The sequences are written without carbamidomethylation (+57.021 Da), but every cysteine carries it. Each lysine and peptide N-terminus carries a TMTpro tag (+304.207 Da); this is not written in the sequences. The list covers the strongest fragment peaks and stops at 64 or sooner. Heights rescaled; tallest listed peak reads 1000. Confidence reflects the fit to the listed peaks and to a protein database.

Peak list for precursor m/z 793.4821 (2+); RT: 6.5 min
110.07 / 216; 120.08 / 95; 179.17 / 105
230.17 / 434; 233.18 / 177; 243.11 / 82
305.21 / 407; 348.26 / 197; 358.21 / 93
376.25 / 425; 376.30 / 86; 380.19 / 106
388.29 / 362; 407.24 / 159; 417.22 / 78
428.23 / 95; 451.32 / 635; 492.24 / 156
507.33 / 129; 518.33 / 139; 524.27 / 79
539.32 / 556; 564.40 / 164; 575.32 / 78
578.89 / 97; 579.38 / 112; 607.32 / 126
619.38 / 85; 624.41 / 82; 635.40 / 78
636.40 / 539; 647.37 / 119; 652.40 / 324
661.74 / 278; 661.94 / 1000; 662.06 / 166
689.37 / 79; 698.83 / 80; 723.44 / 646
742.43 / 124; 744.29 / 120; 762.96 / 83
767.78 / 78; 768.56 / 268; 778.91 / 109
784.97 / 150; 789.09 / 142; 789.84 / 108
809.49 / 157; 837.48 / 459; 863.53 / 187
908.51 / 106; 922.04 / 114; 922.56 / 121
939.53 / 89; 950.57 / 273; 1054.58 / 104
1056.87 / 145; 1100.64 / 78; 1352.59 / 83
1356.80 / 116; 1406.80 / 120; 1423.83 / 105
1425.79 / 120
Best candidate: AYLANIGQK
Certainty: 0.99
Formula: C60[13C]14H122N14[15N]4O19
Theoretical neutral mass: 1584.9485 Da
Precursor mass error: +0.7 ppm
Matched intensity: 43%
Cleavages seen: 8 of 8
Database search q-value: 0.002
Protein match: Argininosuccinate synthase (ASS1, P00966)
Position in protein: 33-41
Protein's organism: Homo sapiens
Measured neutral mass: 1584.950 Da
Cleavage: one end was not made by the enzyme
Order not fixed by the main ion series: none
Labelled peaks:
m/z 305.21: whole tag
m/z 348.26: a1+
m/z 376.25: b1+
m/z 451.32: y1+
m/z 539.32: b2+
m/z 579.38: y2+
m/z 619.38: y3-NH3+
m/z 624.41: a3+
m/z 636.40: y3+
m/z 652.40: b3+
m/z 723.44: b4+
m/z 784.97: prec-NH3++
m/z 809.49: a5+
m/z 837.48: b5+
m/z 863.53: y5+
m/z 922.56: a6+
m/z 950.57: b6+

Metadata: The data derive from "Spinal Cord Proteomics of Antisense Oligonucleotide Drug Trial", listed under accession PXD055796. This sample is of Homo sapiens origin. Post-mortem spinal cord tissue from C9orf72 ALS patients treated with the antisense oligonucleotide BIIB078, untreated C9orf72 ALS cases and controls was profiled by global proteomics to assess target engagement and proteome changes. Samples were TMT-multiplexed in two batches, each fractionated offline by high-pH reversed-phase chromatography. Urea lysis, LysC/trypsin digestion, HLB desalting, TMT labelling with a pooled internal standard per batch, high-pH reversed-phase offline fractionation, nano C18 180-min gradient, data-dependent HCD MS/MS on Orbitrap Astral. The sample: run type: fraction series; material: spinal cord tissue; extract: high-pH reversed-phase peptide fraction; fraction: 24. Proteins were proteolysed with trypsin. Data were collected with HCD fragmentation on Orbitrap Astral.